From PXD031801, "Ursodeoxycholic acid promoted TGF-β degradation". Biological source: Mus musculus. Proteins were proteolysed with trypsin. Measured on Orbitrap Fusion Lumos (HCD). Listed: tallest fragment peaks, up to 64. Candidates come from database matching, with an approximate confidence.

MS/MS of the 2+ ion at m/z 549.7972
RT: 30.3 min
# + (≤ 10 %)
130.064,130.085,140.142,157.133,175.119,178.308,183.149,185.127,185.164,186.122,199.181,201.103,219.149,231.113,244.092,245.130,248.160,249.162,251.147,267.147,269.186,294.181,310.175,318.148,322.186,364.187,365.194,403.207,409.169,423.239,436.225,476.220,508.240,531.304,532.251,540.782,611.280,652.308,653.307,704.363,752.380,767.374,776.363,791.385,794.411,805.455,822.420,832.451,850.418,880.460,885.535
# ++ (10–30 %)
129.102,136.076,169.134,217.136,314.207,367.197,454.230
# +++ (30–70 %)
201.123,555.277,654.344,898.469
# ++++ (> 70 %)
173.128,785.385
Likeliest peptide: SLLMVTSGYK
P(correct): 99%
Mods: none; Chemical formula: C49H83N11O15S; Theoretical neutral mass: 1097.5791 Da; Precursor mass error: +0.7 ppm; Backbone bonds with an ion: 7 of 9; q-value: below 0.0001; Protein: Protein EFR3 homolog A (Efr3a, Q8BG67); Residues: 437-446; Observed mass: 1097.580 Da; Order not fixed by the main ion series: S1-L2, Y9-K10
Fragment ions:
129.102,y_1-H2O
130.085,y_1-NH3
136.076,immonium Y
173.128,a_2
201.123,b_2
217.136,internal-LM-CO
245.130,internal-LM
310.175,y_2
314.207,b_3
367.197,y_3
409.169,internal-TSGY
454.230,y_4
555.277,y_5
654.344,y_6
767.374,y_7-H2O
785.385,y_7
880.460,y_8-H2O
898.469,y_8